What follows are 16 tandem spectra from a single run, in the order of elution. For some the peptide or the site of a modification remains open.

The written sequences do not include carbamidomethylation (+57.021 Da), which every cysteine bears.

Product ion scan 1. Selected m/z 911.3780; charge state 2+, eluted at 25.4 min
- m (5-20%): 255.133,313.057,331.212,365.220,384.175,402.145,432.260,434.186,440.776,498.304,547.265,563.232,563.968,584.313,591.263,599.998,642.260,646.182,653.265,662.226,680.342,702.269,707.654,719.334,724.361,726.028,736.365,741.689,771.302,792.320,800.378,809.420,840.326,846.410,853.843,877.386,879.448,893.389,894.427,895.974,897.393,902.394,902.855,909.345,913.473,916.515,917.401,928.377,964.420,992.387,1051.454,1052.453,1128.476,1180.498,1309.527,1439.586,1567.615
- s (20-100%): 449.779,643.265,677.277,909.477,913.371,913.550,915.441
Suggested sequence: (+26)-VEEEEESSTVNEGDDK
Match confidence: probable, 85%
Precursor mass error: -1.2 ppm
Matched intensity: 23%
Order not shown by the fragments: V1-E2, T9-V10, G13-K16
Annotated peaks:
434.186: y4
563.232: y5
677.277: y6
877.386: y8
964.420: y9
1051.454: y10
1180.498: y11
1309.527: y12
1567.615: y14
255.133: b2
384.175: b3
642.260: b5
771.302: b6
840.326: b7-18
902.855: p-17(2+)
1052.453: y10 M+1

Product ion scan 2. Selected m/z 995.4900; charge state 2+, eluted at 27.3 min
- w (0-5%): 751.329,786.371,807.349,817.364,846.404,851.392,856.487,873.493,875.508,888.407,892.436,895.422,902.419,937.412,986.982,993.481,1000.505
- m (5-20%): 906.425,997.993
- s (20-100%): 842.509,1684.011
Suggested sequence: LVAATENN(deam)VNANSTNVETK
Match confidence: unlikely, 10%
Next best: LVAATEN(deam)NVNANSTNVETK, unlikely, 10%; LVAATENNVN(deam)ANSTNVETK, unlikely, 10%
Annotated peaks (top candidate):
892.436: y8
986.982: p-17(2+)

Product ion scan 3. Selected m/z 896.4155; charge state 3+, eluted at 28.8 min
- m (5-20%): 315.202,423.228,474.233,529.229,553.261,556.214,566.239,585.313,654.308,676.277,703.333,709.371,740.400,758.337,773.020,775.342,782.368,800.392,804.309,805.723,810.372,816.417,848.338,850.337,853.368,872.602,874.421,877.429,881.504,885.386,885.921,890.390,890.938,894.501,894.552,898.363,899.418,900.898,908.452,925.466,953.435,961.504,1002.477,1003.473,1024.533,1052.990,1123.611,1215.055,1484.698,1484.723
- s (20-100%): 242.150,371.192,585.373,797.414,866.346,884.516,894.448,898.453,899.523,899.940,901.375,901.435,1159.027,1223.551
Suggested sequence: IQEPDAQISSEN(deam)GNVASENTKPSDR
Match confidence: possible, 45%
Next best: IQEPDAQISSENGNVASEN(deam)TKPSDR, unlikely, 25%; IQEPDAQISSENGN(deam)VASENTKPSDR, unlikely, 15%
Annotated peaks (top candidate):
474.233: y4
953.435: y18(2+)
1052.990: y20(2+)
1159.027: y22(2+)
773.020: y22(3+)
1223.551: y23(2+)
242.150: b2
371.192: b3
654.308: b6
782.368: b7
800.392: y7-17

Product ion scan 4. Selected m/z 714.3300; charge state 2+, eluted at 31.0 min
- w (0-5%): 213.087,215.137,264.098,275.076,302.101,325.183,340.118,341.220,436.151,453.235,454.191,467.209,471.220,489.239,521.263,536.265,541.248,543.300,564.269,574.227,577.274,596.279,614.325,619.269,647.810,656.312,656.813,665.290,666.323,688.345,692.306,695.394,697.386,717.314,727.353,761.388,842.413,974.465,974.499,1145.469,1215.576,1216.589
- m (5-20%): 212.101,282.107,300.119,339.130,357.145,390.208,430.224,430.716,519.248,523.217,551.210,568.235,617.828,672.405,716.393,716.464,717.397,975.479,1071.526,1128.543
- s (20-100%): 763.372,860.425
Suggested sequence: DPSGPNPPFEGSGR(me)
Match confidence: likely, 70%
Next best: DPSGPNPPFE(me)GSGR, unlikely, 15%
Annotated peaks (top candidate):
390.208: y4
519.248: y5
666.323: y6
763.372: y7
860.425: y8
430.716: y8(2+)
974.465: y9
1071.526: y10
536.265: y10(2+)
1128.543: y11
1215.576: y12
656.813: y13(2+)
213.087: b2
300.119: b3
357.145: b4
454.191: b5
568.235: b6
665.290: b7
842.413: y8-18
647.810: y13-18(2+)
282.107: b3-18
339.130: b4-18
551.210: b6-17
212.101: int PN
471.220: int PPFE
1216.589: y12 M+1

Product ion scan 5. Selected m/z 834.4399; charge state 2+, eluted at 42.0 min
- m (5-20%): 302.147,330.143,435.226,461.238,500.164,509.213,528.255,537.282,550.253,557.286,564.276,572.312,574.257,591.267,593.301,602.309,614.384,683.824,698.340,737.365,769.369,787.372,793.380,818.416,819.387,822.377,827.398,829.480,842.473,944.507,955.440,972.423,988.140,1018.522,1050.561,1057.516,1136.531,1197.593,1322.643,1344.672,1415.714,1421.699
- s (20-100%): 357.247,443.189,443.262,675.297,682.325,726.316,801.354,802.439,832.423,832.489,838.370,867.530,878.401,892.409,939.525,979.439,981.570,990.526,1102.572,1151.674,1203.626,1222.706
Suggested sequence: PGM(ox)GSAGLNPGVSGLPLK
Match confidence: likely, 65%
Annotated peaks:
357.247: y3
614.384: y6
867.530: y9
981.570: y10
1151.674: y12
1222.706: y13
801.354: b9
955.440: b11
802.439: p-64(2+)

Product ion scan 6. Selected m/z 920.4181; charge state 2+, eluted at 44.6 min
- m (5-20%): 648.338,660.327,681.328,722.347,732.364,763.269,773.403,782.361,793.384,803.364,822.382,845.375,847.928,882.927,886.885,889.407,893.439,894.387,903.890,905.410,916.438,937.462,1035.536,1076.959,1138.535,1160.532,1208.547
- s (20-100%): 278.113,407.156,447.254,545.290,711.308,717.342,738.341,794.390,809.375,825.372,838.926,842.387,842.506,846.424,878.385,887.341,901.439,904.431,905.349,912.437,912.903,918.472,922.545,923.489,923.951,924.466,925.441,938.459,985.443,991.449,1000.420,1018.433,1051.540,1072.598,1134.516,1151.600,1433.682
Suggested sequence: NYEPSEEAFDIN(deam)SVPK
Match confidence: unlikely, 30%
Annotated peaks:
545.290: y5
773.403: y7
1433.682: y13
717.342: y13(2+)
278.113: b2
407.156: b3

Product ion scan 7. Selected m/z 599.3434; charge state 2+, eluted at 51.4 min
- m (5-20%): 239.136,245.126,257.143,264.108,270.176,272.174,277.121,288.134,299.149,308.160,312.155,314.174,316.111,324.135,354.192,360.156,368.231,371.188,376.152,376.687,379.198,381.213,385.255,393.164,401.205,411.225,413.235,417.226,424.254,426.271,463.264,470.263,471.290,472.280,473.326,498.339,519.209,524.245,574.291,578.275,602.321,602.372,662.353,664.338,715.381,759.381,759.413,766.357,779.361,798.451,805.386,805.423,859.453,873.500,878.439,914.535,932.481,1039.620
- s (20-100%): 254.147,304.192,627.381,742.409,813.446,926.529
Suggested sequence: ASLLADELLPR
Match confidence: confident, 99%
Molecular formula: C53H92N14O17
Precursor mass error: -3.5 ppm
Matched intensity: 38%
Order not shown by the fragments: A1-S2, L3-A5, P10-R11
Annotated peaks:
272.174: y2
385.255: y3
498.339: y4
627.381: y5
742.409: y6
1039.620: y9
813.446: b8
926.529: b9
368.231: y3-17
254.147: b3-18

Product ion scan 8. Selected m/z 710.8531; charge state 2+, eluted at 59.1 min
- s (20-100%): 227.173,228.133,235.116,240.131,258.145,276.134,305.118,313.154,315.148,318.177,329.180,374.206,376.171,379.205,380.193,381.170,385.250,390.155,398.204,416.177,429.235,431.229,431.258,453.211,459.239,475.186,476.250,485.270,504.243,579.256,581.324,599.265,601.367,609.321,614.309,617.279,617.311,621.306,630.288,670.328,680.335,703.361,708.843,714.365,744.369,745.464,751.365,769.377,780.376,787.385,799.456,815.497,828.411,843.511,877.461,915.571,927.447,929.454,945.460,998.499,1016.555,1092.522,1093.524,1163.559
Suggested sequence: GTVAFSAGLHGWAF
Match confidence: probable, 90%
Molecular formula: C68H93N17O17
Precursor mass error: -1.3 ppm
Matched intensity: 26%
Order not shown by the fragments: G1-V3, S6-A7, G8-L9, H10-G11, W12-F14
Annotated peaks:
617.279: y5
787.385: y7
945.460: y9
1092.522: y10
1163.559: y11
258.145: b3
329.180: b4
476.250: b5
998.499: b11
927.447: y9-18
240.131: b3-18
379.205: int AGLH

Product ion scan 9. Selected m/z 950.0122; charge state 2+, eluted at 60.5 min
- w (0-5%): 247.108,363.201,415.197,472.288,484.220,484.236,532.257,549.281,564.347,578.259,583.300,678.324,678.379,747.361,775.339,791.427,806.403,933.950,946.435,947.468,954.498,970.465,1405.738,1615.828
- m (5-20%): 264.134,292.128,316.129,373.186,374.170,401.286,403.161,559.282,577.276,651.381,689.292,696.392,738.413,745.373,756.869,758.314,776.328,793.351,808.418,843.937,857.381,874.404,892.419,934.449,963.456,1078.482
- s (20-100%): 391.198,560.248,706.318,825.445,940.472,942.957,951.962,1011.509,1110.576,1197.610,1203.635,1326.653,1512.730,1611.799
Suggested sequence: IVAPDSLPTLFEGSPSIR
Match confidence: likely, 65%
Annotated peaks:
472.288: y4
745.373: y7
1203.635: y11
1615.828: y15
808.418: y15(2+)
843.937: y16(2+)
583.300: b6
696.392: b7
678.379: b7-18

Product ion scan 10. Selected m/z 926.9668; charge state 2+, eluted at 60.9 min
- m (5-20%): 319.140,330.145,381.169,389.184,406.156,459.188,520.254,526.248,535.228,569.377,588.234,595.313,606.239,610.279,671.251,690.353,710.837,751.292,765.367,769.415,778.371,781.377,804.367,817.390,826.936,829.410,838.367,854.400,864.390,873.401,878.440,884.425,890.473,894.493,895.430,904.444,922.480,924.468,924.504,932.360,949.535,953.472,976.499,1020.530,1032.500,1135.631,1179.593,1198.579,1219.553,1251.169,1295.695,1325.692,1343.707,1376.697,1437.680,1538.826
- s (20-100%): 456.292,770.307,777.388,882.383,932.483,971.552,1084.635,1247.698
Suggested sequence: EAFEEYIN(deam)STVLPALR
Match confidence: probable, 85%
Molecular formula: C84H129N19O28
Precursor mass error: -3.5 ppm
Matched intensity: 36%
Order not shown by the fragments: E1-A2, F3-E5, N8-V11, P13-R16
Annotated peaks:
456.292: y4
569.377: y5
971.552: y9
1084.635: y10
1247.698: y11
826.936: y14(2+)
606.239: b5
882.383: b7
330.145: b3-18
459.188: b4-18
588.234: b5-18
751.292: b6-18

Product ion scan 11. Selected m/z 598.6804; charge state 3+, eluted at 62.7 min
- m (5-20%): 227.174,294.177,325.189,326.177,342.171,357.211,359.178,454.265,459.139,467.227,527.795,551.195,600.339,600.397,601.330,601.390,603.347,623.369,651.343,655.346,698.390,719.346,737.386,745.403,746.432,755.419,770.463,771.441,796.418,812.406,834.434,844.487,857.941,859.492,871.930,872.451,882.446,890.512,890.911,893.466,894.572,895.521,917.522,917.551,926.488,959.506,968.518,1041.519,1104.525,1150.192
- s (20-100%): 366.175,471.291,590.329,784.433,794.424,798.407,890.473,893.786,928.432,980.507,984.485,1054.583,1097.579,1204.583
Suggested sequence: IITAIVEHFWIPNLK
Match confidence: probable, 90%
Molecular formula: C88H136N20O20
Precursor mass error: -2.6 ppm
Matched intensity: 26%
Order not shown by the fragments: T3-A4, I5-E7, W10-I11, P12-K15
Annotated peaks:
471.291: y4
770.463: y6
917.522: y7
1054.583: y8
527.795: y8(2+)
698.390: y11(2+)
784.433: y13(2+)
227.174: b2
357.211: y3-17
454.265: y4-17
859.492: b8-18
325.189: int IPN
366.175: int VEH

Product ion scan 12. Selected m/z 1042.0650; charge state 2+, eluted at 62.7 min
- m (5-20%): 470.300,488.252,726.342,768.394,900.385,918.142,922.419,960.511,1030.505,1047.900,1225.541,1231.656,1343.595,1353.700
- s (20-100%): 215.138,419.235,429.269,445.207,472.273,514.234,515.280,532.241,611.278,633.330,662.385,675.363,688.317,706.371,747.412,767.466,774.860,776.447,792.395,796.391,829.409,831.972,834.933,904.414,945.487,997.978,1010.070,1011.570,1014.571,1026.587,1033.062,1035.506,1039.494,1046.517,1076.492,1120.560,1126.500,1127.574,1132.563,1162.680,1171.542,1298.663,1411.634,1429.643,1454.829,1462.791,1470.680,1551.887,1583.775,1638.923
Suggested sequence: PSLM(ox)SPPPVQEGGLLLYLR
Match confidence: possible, 60%
Annotated peaks:
1454.829: y13
1551.887: y14
776.447: y14(2+)
1638.923: y15
445.207: b4
532.241: b5
726.342: b7
514.234: b5-18
611.278: b6-18
1033.062: p-18(2+)

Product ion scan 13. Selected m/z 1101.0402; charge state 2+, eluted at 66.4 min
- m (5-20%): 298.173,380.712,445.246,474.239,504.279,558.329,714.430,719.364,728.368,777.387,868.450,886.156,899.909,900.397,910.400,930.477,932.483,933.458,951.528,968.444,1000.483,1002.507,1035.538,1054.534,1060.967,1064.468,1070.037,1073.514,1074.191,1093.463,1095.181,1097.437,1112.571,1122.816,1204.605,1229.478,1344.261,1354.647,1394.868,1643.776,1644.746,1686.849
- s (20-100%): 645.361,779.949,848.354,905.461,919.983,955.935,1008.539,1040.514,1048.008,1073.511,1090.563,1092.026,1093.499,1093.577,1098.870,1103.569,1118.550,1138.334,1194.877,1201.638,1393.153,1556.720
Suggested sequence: PSLFLSPNFDSESYISELR
Match confidence: likely, 75%
Annotated peaks:
504.279: y4
1556.720: y13
1643.776: y14
298.173: b3
445.246: b4
558.329: b5
645.361: b6
1118.550: b10
1000.483: y17-17(2+)
1090.563: a10
1092.026: p-18(2+)

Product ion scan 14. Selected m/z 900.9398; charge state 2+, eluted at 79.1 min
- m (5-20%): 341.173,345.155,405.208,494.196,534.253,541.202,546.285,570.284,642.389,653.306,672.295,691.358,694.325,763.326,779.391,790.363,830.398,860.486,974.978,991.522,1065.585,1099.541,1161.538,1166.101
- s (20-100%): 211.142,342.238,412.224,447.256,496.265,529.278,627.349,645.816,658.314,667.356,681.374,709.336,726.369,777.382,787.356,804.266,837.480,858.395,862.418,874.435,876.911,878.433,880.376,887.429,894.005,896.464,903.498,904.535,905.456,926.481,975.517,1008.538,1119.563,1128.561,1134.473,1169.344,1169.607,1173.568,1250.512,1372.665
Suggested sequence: (+26)-VGGFAAEEAM(ox)EDPIPIL
Match confidence: unlikely, 35%
Annotated peaks:
342.238: y3
529.278: b6
658.314: b7
787.356: b8
858.395: b9
1134.473: b11
830.398: a9

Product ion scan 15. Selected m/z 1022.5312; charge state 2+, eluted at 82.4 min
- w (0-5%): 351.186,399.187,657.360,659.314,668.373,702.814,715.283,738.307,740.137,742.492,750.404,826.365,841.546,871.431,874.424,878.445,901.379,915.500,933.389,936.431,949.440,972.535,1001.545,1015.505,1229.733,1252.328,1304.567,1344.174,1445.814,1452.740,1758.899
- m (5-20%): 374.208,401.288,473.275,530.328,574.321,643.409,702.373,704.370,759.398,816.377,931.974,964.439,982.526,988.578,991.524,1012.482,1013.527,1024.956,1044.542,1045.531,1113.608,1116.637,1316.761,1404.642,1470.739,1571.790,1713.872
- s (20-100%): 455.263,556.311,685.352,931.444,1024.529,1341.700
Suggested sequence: (+26)-FLSVTEPSLLGDGGDLEIR
Match confidence: probable, 90%
Precursor mass error: -2.2 ppm
Matched intensity: 56%
Order not shown by the fragments: F1-S3, P7-L10, G14-D15, L16-R19
Annotated peaks:
530.328: y4
702.373: y6
759.398: y7
874.424: y8
931.444: y9
1341.700: y13
1470.739: y14
1571.790: y15
374.208: b3
473.275: b4
574.321: b5
1113.608: b10
1452.740: y14-18
455.263: b4-18
556.311: b5-18
685.352: b6-18
982.526: b9-18
1013.527: p-18(2+)

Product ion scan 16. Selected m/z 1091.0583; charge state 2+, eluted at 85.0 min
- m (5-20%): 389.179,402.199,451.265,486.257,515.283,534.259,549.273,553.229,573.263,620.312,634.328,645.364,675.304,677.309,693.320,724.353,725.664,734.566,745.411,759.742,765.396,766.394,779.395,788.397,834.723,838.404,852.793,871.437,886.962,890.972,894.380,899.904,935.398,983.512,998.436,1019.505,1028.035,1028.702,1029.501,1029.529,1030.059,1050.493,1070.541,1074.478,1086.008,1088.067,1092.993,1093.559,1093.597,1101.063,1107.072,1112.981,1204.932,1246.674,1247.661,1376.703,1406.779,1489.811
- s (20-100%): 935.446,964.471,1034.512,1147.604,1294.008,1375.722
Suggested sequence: (+26)-DFLFGSLEVPLVNM(ox)ETSLK
Match confidence: possible, 40%
Annotated peaks:
724.353: y6
838.404: y7
1147.604: y10
1246.674: y11
1375.722: y12
402.199: b3
549.273: b4
693.320: b6
935.446: b8
1034.512: b9
675.304: b6-18
788.397: b7-18

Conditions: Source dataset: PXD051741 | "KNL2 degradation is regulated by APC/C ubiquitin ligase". Source organism: Arabidopsis thaliana. Sample conditions: extract: IgG bead affinity purification, in-gel tryptic digest. Protease used: trypsin. Instrument of acquisition: maXis.